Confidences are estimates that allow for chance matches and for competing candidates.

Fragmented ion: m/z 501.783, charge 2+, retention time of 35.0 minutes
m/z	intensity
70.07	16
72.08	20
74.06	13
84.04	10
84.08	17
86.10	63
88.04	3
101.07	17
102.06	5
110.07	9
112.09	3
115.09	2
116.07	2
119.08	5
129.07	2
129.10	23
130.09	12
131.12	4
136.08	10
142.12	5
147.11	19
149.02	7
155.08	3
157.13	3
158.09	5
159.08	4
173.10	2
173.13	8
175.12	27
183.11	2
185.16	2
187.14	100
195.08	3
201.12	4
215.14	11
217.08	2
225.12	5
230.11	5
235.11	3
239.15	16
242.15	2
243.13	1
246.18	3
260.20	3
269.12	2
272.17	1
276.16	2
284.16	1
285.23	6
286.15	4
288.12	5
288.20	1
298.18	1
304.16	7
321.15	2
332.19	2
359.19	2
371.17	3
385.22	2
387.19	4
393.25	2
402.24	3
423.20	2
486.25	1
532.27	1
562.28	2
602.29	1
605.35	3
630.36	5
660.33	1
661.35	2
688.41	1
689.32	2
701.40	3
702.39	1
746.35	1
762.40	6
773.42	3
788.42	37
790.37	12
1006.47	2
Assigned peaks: 72.08 (imm V), 74.06 (a1), 84.04 (imm E-H2O), 86.10 (imm L/I), 101.07 (imm Q), 102.06 (imm E), 112.09 (imm R-NH3), 158.09 (y1-NH3), 159.08 (int. SA), 173.13 (int. IS-CO), 175.12 (y1), 183.11 (int. IS-H2O), 187.14 (a2), 201.12 (int. IS), 215.14 (b2), 284.16 (b3-H2O), 286.15 (y2-NH3), 288.12 (int. SAE), 385.22 (y3-NH3), 387.19 (int. SAEV), 402.24 (y3), 630.36 (y5), 701.40 (y6), 788.42 (y7)
Peptide call: TISAEVVQR
Reliability: 0.99
Modified residues: none; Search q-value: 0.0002; Species: Schistosoma mansoni; Precursor neutral mass: 1001.551 Da; Residues whose order the peaks leave open: T1-I2, E5-V6, V7-Q8

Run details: Taxonomy: Schistosoma mansoni. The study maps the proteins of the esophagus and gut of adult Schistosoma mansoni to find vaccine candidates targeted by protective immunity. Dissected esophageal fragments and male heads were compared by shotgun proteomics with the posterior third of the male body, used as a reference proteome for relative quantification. Sample conditions: material: male head; time: adult, 45 days after mouse infection; sex: male. The peptides result from digestion with trypsin.